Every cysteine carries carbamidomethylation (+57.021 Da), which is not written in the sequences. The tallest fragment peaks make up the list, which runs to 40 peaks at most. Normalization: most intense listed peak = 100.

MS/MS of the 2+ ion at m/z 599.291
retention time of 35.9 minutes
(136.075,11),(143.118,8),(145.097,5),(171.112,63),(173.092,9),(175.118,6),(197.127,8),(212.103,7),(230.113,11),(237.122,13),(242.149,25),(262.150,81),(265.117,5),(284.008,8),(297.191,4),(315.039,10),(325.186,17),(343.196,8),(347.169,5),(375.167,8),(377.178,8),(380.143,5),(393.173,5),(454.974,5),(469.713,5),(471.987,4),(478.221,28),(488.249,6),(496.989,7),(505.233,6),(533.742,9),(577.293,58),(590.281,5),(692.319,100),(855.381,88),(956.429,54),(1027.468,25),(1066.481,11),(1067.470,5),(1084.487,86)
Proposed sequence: IGATYDVTDSR
Probability correct: 99%
Chemical formula: C50H80N14O20; Calculated mass: 1196.5673 Da; Matched intensity: 93%; Backbone bonds with an ion: 10 of 10; From protein: Pescadillo homolog (PES1, O00541); Residues: 362-372; Precursor neutral mass: 1196.567 Da
Interpreted peaks: 175.118 is y1; 262.150 is y2; 377.178 is y3; 478.221 is y4; 577.293 is y5; 692.319 is y6; 855.381 is y7; 956.429 is y8; 1027.468 is y9; 1084.487 is y10; 171.112 is b2; 242.149 is b3; 343.196 is b4; 469.713 is y8-H2O²⁺; 505.233 is y9-H2O²⁺; 1066.481 is y10-H2O; 1067.470 is y10-NH3; 533.742 is y10-H2O²⁺; 325.186 is b4-H2O; 488.249 is b5-H2O; 143.118 is a2; 590.281 is precursor-H2O²⁺; 145.097 is internal AT-CO; 173.092 is internal AT; 212.103 is internal GAT-H2O; 230.113 is internal GAT; 237.122 is internal TY-CO; 265.117 is internal TY; 380.143 is internal TYD; 393.173 is internal GATY; 136.075 is imm Y

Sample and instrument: Origin (species): Homo sapiens. Peptides were fragmented with HCD.